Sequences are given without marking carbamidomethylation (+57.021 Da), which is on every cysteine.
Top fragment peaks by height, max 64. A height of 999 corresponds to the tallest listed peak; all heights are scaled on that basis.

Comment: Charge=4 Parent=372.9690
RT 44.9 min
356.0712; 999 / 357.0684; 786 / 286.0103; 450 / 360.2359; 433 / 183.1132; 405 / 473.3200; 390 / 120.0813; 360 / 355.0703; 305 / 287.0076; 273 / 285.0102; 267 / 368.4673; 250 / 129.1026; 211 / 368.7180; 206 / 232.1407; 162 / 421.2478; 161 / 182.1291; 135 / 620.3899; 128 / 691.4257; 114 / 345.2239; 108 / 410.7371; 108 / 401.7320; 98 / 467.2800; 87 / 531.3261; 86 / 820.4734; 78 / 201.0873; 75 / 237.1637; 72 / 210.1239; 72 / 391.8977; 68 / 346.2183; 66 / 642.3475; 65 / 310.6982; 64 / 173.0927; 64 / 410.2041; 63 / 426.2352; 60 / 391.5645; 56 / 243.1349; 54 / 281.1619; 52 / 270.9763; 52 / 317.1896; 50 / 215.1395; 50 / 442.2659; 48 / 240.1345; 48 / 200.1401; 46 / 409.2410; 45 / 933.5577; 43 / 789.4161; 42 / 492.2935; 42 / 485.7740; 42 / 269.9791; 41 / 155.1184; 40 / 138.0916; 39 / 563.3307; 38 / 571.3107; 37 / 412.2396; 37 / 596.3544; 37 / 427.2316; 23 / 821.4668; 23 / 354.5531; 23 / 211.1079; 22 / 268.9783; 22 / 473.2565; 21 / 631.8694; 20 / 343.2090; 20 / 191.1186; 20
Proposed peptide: QVAEKLEAFLGRK
Probability correct: 0.99
Mods: none | Matched intensity: 40% | From protein: Sentrin-specific protease 8 (SENP8, Q96LD8) | Residues: 131-143 | Species: Homo sapiens | Order not fixed by the main ion series: Q1-V2, A3-E4, G11-K13
Marked peaks:
* 120.0813 = imm F
* 129.1026 = y1-H2O
* 200.1401 = a2
* 210.1239 = b2-H2O
* 211.1079 = b2-NH3
* 237.1637 = y4++
* 281.1619 = b3-H2O
* 310.6982 = y5++
* 343.2090 = y3-NH3
* 346.2183 = y6++
* 354.5531 = y9+++
* 360.2359 = y3
* 368.4673 = precursor-H2O++++
* 368.7180 = precursor-H2O++++ isotope
* 401.7320 = y7-H2O++
* 410.2041 = b4-H2O
* 410.7371 = y7++
* 421.2478 = y11+++
* 426.2352 = b8-H2O++
* 442.2659 = int. AEKL
* 467.2800 = y8++
* 473.3200 = y4
* 531.3261 = y9++
* 620.3899 = y5
* 691.4257 = y6
* 820.4734 = y7
* 933.5577 = y8

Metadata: The sample derives from Homo sapiens. The peptides come from proteins digested with trypsin. The spectra were recorded with HCD fragmentation.